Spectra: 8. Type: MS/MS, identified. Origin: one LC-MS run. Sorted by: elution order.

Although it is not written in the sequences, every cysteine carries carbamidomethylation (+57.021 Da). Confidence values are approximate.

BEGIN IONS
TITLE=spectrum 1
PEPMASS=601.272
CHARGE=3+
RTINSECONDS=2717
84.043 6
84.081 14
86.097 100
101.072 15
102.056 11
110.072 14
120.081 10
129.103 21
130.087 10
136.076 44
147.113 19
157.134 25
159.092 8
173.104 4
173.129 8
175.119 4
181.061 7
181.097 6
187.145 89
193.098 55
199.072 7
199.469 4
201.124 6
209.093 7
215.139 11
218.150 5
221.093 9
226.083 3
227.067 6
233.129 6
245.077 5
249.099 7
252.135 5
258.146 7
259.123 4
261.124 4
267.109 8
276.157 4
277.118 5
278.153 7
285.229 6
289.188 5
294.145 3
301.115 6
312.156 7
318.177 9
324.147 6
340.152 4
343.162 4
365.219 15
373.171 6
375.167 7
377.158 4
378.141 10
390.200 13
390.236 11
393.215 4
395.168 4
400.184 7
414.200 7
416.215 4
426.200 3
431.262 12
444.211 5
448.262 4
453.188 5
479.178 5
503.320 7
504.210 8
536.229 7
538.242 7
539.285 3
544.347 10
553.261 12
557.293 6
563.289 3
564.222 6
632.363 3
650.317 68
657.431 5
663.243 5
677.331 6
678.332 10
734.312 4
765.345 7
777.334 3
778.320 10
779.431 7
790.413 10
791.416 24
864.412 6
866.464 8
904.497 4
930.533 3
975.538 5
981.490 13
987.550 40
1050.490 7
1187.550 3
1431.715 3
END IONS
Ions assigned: [(86.097, "immonium L/I"), (650.317, "y5"), (136.076, "immonium Y"), (129.103, "y1-H2O"), (147.113, "y1"), (101.072, "immonium Q"), (110.072, "immonium H"), (84.081, "immonium K-NH3"), (390.200, "y3"), (553.261, "y4"), (102.056, "a1"), (130.087, "y1-NH3"), (504.210, "int(PYNE)"), (159.092, "immonium W"), (312.156, "int(VDP)"), (765.345, "y6"), (258.146, "y2-H2O"), (538.242, "int(HWVD)"), (375.167, "int(PYN)"), (1050.490, "y8"), (373.171, "y3-NH3"), (227.067, "b2-H2O"), (864.412, "y7"), (453.188, "int(EHW)"), (245.077, "b2"), (734.312, "b6-H2O"), (276.157, "y2"), (340.152, "b3-H2O"), (377.158, "int(QEH-H2O)"), (395.168, "int(QEH)"), (1187.550, "y9")]
Call: EDIQEHWVDPYNEK 99%
Formula: C80H112N20O28 | Monoisotopic mass: 1800.7955 Da
Looks chimeric with: TIGSGEILLGNK, charge 2, m/z 601.34; its peaks: b2 215.139, y3 318.177, b5 416.215, y4 431.262, y5 544.347, y6 657.431, y9 930.533, y10 987.550

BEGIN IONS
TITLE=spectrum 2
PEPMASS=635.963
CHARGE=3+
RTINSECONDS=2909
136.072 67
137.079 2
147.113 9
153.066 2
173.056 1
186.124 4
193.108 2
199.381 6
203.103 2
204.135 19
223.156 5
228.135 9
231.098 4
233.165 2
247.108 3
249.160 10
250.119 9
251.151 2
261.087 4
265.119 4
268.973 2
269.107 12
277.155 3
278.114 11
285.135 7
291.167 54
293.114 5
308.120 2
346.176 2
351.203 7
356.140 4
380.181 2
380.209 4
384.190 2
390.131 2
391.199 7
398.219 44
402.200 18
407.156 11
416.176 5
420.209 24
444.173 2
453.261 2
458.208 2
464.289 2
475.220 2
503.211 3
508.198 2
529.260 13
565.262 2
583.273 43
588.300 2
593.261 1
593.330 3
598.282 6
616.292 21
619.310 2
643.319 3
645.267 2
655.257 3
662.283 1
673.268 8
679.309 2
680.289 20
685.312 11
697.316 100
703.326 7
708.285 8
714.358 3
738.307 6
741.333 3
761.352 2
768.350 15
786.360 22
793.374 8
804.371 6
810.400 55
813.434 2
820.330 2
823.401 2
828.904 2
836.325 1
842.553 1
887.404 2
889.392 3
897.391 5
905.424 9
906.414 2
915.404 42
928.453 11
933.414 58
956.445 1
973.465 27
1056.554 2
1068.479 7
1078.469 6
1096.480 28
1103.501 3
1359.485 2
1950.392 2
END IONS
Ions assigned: [(697.316, "y6"), (933.414, "b8"), (810.400, "y7"), (291.167, "y3"), (398.219, "b3"), (583.273, "y5"), (915.404, "b8-H2O"), (1096.480, "b9"), (973.465, "y8"), (420.209, "y4"), (786.360, "b7-H2O"), (616.292, "b5"), (680.289, "y6-NH3"), (204.135, "y2"), (402.200, "y4-H2O"), (529.260, "b4"), (269.107, "int(HM)"), (685.312, "b6-H2O"), (278.114, "int(NY)"), (407.156, "int(NYE)"), (249.160, "int(YL-CO)"), (147.113, "y1"), (905.424, "a8"), (250.119, "int(NY-CO)"), (228.135, "int(LN)"), (793.374, "y7-NH3"), (703.326, "b6"), (391.199, "int(YLN)"), (1068.479, "a9"), (285.135, "int(FH)"), (804.371, "b7"), (598.282, "b5-H2O"), (1078.469, "b9-H2O"), (293.114, "int(EY)"), (416.176, "int(FHM)"), (380.209, "b3-H2O"), (356.140, "int(HMS)"), (231.098, "int(TE)"), (265.119, "int(EY-CO)"), (186.124, "y2-H2O"), (277.155, "int(YL)"), (503.211, "int(FHMS)"), (565.262, "y5-H2O"), (203.103, "int(TE-CO)"), (233.165, "a2"), (588.300, "a5"), (458.208, "b8-H2O++"), (679.309, "y6-H2O"), (956.445, "y8-NH3")]
Call: LFHMSSTEYLNYESGK 99%
Formula: C85H124N20O28S | Monoisotopic mass: 1904.8615 Da
Looks chimeric with: HLGEEGDIKDVATGYFR, charge 3, m/z 636.32; its peaks: b2 251.151, y5 643.319, y6 714.358, b7 738.307, y8 928.453, y9 1056.554

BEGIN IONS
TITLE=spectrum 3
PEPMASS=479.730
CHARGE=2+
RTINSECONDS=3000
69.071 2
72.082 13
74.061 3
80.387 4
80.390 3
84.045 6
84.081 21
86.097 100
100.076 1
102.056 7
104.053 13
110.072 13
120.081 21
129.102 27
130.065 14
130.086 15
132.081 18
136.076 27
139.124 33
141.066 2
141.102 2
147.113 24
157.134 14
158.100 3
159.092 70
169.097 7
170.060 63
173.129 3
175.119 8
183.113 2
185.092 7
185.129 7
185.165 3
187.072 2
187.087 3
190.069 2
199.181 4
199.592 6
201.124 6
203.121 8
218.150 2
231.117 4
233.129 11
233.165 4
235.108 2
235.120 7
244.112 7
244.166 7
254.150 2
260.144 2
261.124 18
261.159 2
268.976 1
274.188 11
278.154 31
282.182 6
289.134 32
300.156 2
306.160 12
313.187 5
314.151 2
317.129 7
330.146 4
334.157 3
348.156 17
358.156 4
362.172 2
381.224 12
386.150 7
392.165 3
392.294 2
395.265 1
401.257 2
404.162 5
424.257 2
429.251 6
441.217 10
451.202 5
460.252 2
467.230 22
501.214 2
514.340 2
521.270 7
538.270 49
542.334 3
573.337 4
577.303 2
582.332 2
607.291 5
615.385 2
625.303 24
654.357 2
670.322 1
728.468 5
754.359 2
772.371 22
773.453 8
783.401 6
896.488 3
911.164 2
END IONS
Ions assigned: [(159.092, "immonium W"), (538.270, "y4"), (278.154, "y2"), (136.076, "immonium Y"), (129.102, "y1-H2O"), (147.113, "y1"), (625.303, "y5"), (772.371, "y6"), (84.081, "immonium K-NH3"), (120.081, "immonium F"), (261.124, "y2-NH3"), (348.156, "int(SPY)"), (130.086, "y1-NH3"), (104.053, "immonium M"), (306.160, "a2"), (441.217, "y3"), (607.291, "y5-H2O"), (330.146, "int(SPY-H2O)"), (392.165, "int(PYM)"), (334.157, "b2"), (260.144, "y2-H2O"), (754.359, "y6-H2O")]
Call: WFSPYMK 99%
Formula: C48H63N9O10S | Monoisotopic mass: 957.4419 Da
Looks chimeric with: IPAIFIESSVPHK, charge 3, m/z 479.94; its peaks: b3 282.182, y3 381.224, b4 395.265, b5 542.334, y6 654.357, y7 783.401, y8 896.488

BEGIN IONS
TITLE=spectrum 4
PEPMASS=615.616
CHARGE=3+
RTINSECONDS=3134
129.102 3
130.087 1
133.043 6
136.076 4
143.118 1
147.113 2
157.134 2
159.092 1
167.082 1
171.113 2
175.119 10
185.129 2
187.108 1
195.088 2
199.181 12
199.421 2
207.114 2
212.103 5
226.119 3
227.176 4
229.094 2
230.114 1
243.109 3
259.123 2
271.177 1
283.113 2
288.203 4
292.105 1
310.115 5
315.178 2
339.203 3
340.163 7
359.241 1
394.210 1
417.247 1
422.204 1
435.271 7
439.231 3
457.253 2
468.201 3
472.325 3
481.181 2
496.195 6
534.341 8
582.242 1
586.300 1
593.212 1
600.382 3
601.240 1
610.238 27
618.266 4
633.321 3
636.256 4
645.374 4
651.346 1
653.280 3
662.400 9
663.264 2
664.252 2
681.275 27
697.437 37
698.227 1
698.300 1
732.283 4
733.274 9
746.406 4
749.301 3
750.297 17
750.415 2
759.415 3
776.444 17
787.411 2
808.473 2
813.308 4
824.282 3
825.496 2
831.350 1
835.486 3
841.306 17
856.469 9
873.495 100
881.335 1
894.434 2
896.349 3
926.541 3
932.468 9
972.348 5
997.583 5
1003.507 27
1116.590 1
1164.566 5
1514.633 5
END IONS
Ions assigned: [(873.495, "y7"), (681.275, "b6"), (610.238, "b5"), (841.306, "b7"), (776.444, "y6"), (175.119, "y1"), (662.400, "y5"), (856.469, "y7-NH3"), (534.341, "y4"), (340.163, "int(PNQ)"), (435.271, "y3"), (133.043, "immonium C(cam)"), (496.195, "b4"), (972.348, "b8"), (1164.566, "y9"), (212.103, "int(PN)"), (310.115, "b3"), (288.203, "y2"), (813.308, "a7"), (645.374, "y5-NH3"), (759.415, "y6-NH3"), (468.201, "a4"), (243.109, "int(NQ)"), (439.231, "int(PNQV)"), (653.280, "a6"), (824.282, "b7-NH3"), (664.252, "b6-NH3"), (195.088, "b2"), (663.264, "b6-H2O"), (159.092, "immonium W"), (586.300, "int(PNQVF)"), (582.242, "a5"), (593.212, "b5-NH3"), (292.105, "b3-H2O"), (271.177, "y2-NH3")]
Call: HGDWNACMPNQVFLR 99%
Formula: C80H117N25O22S2 | Monoisotopic mass: 1843.8246 Da
Looks chimeric with: NNFNQMVATQPQLIAR, charge 3, m/z 615.65; its peaks: b2 229.094, y3 359.241, y4 472.325, y5 600.382, b5 618.266, y6 697.437, b6 749.301, y7 825.496, y8 926.541, y9 997.583

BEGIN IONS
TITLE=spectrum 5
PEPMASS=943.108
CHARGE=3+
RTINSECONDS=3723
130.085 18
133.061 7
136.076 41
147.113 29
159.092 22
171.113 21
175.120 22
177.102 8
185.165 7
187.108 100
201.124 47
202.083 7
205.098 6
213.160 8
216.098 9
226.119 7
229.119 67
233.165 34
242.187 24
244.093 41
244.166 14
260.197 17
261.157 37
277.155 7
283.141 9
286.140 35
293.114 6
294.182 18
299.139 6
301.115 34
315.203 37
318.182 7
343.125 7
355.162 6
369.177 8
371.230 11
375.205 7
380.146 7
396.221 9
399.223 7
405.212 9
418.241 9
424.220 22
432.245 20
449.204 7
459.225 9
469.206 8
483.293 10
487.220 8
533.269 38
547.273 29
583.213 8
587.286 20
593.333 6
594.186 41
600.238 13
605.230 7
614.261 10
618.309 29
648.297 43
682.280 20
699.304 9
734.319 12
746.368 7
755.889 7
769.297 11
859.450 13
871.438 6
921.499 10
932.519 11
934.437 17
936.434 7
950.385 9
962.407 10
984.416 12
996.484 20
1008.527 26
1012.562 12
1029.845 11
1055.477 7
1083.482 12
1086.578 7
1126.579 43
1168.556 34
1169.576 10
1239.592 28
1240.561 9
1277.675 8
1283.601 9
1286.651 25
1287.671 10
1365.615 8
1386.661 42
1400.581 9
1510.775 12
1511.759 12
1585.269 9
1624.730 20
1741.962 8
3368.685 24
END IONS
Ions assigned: [(229.119, "b2"), (201.124, "a2"), (136.076, "immonium Y"), (261.157, "y2"), (286.140, "b3"), (147.113, "y1"), (424.220, "y3"), (587.286, "y4"), (130.085, "y1-NH3"), (934.437, "y7"), (734.319, "y5"), (371.230, "a4"), (962.407, "b9-H2O"), (1365.615, "y11"), (380.146, "int(YES)"), (449.204, "int(DGLY)"), (399.223, "b4")]
Call: IDGLYESDSVAALQTSNESLM[Oxidation]YYNK 90%
Formula: C122H187N29O46S | Monoisotopic mass: 2826.2906 Da

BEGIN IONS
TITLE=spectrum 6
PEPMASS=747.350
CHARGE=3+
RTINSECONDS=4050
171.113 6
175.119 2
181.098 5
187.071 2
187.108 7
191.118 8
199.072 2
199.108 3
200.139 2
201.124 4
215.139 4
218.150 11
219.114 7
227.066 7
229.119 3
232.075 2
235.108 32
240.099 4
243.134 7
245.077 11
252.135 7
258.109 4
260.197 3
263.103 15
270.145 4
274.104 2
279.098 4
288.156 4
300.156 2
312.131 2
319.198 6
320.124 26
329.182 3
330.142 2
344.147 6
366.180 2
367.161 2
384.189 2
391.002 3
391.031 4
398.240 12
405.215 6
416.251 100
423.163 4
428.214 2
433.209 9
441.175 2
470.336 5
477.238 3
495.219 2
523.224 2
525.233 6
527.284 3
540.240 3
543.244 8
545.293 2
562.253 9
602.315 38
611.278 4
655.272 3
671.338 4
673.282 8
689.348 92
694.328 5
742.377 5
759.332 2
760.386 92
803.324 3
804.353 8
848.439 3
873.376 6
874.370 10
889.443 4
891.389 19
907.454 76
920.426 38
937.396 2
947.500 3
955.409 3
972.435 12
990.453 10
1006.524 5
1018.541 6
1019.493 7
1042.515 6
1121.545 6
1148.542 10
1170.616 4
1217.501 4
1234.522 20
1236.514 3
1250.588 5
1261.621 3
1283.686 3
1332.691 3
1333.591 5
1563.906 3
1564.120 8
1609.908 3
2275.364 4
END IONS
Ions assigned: [(416.251, "y4"), (689.348, "y7"), (760.386, "y8"), (907.454, "y9"), (602.315, "y6"), (235.108, "a2"), (320.124, "b3"), (1234.522, "b11"), (891.389, "b8"), (263.103, "b2"), (972.435, "b9-H2O"), (398.240, "y4-H2O"), (218.150, "y2"), (245.077, "int(ED)"), (990.453, "b9"), (433.209, "b4"), (562.253, "b5"), (191.118, "int(FA-CO)"), (804.353, "b7"), (673.282, "b6-NH3"), (252.135, "int(PTA-H2O)"), (187.108, "int(SV)"), (227.066, "int(ED-H2O)"), (243.134, "int(LE)"), (219.114, "int(FA)"), (319.198, "y3"), (344.147, "int(VED)"), (1121.545, "y11"), (405.215, "a4"), (873.376, "b8-H2O"), (171.113, "int(GL)"), (181.098, "int(PT-H2O)"), (1333.591, "b12"), (1250.588, "y12"), (742.377, "y8-H2O"), (1006.524, "y10"), (671.338, "y7-H2O"), (270.145, "int(PTA)"), (258.109, "int(EQ)"), (240.099, "int(EQ-H2O)"), (889.443, "y9-H2O"), (1217.501, "b11-NH3"), (215.139, "int(LE-CO)"), (201.124, "y2-NH3"), (527.284, "y5-H2O"), (229.119, "int(VE)"), (199.108, "int(PT)"), (545.293, "y5"), (300.156, "int(GLE)"), (312.131, "int(QNS-H2O)"), (428.214, "int(GLEQ)"), (330.142, "int(QNS)"), (187.071, "int(GE)"), (274.104, "int(SGE)"), (200.139, "y2-H2O")]
Call: DFGLEQNSVEDVFASGEPTAK 99%
Formula: C97H146N24O37 | Monoisotopic mass: 2239.0281 Da

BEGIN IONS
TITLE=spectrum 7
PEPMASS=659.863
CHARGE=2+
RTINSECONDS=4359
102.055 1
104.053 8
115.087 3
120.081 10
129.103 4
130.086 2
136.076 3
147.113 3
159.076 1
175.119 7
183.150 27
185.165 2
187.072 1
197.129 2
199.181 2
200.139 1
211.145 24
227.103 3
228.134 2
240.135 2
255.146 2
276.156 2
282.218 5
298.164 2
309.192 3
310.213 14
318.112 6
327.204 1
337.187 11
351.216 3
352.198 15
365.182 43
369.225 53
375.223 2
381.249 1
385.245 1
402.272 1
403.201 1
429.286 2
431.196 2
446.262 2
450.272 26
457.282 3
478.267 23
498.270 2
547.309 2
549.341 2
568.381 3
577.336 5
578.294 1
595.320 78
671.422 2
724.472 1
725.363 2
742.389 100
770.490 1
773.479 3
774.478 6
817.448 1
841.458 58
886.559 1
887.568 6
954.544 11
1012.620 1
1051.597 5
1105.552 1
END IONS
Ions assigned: [(742.389, "y6"), (595.320, "y5"), (841.458, "y7"), (369.225, "y3"), (365.182, "b4"), (183.150, "int(PL-CO)"), (450.272, "a5"), (211.145, "int(PL)"), (478.267, "b5"), (352.198, "y3-NH3"), (310.213, "int(VPL)"), (954.544, "y8"), (337.187, "a4"), (120.081, "immonium F"), (175.119, "y1"), (1051.597, "y9"), (577.336, "b6"), (227.103, "int(PE)"), (457.282, "int(PLVF)"), (351.216, "y3-H2O"), (725.363, "y6-NH3"), (498.270, "y4"), (240.135, "a3"), (255.146, "y2-NH3"), (549.341, "a6"), (197.129, "int(VP)"), (102.055, "immonium E"), (578.294, "y5-NH3")]
Call: [Gln->pyro-Glu]-QGVPLVFPEPPR 99%
Formula: C63H95N15O16 | Monoisotopic mass: 1317.7081 Da

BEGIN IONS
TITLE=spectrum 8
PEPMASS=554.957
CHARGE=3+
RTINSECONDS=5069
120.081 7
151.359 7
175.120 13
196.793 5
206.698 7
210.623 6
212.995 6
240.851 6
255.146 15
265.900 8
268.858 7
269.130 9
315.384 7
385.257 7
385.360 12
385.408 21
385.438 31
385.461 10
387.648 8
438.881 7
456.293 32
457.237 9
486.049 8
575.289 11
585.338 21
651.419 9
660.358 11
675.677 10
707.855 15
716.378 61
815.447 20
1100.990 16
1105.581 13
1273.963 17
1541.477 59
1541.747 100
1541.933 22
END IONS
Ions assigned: [(716.378, "y6"), (456.293, "y4"), (585.338, "y5"), (815.447, "y7"), (255.146, "y2-NH3"), (175.120, "y1"), (385.257, "y3"), (120.081, "immonium F")]
Call: GSQDVFTIVMEALPR 90%
Formula: C73H119N19O23S | Monoisotopic mass: 1661.8447 Da

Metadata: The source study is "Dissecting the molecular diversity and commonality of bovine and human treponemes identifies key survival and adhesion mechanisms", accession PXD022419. The proteins underwent trypsin digestion. The instrument in this experiment was Q Exactive.